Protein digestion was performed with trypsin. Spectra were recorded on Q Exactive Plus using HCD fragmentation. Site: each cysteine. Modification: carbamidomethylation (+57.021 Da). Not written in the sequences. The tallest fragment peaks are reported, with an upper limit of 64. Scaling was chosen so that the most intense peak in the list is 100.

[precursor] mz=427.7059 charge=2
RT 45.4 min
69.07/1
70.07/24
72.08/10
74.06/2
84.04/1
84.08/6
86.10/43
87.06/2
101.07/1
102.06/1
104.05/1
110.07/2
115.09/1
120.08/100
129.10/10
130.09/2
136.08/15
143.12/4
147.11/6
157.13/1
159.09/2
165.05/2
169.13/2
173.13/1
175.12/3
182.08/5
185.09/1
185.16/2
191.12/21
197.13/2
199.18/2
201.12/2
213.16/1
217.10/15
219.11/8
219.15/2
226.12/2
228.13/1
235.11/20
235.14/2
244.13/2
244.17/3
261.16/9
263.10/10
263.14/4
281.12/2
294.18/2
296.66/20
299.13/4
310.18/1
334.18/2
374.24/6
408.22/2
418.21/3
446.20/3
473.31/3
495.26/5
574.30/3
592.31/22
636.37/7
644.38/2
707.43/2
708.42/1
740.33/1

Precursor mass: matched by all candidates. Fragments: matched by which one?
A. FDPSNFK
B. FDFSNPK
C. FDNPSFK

A

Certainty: very high, 98%
Interpreted peaks:
- P immonium, 70.07
- K-NH3 immonium, 84.08
- N immonium, 87.06
- F immonium, 120.08
- y1-H2O, 129.10
- y1-NH3, 130.09
- y1, 147.11
- int. PS, 185.09
- a2, 235.11
- b2, 263.10
- int. PSN-H2O, 281.12
- y2, 294.18
- y5++, 296.66
- int. PSN, 299.13
- y3, 408.22
- int. PSNF, 446.20
- y4, 495.26
- y5-H2O, 574.30
- y5, 592.31